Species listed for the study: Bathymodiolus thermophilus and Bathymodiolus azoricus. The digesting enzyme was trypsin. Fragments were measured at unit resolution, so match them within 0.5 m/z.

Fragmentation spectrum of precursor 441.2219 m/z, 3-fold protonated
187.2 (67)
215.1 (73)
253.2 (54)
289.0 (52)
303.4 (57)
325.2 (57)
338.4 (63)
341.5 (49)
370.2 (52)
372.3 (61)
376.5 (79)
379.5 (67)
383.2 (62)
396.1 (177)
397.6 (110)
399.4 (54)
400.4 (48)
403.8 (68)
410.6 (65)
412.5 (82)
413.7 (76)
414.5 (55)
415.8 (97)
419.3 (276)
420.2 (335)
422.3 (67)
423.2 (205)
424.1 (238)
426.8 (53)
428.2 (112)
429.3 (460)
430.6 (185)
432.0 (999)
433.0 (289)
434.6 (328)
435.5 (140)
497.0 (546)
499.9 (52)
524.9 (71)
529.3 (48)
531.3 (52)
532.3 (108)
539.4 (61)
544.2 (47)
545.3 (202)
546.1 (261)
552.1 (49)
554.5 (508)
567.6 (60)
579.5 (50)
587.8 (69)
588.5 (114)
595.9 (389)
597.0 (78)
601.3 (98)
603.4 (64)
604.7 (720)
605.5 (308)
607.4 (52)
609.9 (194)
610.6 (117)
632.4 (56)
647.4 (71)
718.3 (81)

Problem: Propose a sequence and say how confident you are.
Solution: ITDHHADIANSK
Match probability: 0.99
Not ruled out: -

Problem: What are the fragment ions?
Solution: 187.2: a2+, 215.1: b2+, 396.1: b7++, 419.3: y4+, 428.2: y8++, 497.0: y9++, 532.3: y5+, 554.5: y10++, 588.5: b11++, 604.7: y11++, 647.4: y6+, 718.3: y7+

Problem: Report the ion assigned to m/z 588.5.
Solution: The signal at m/z 588.5 corresponds to b11++, namely the first 11 residues (ITDHHADIANS), charge 2+.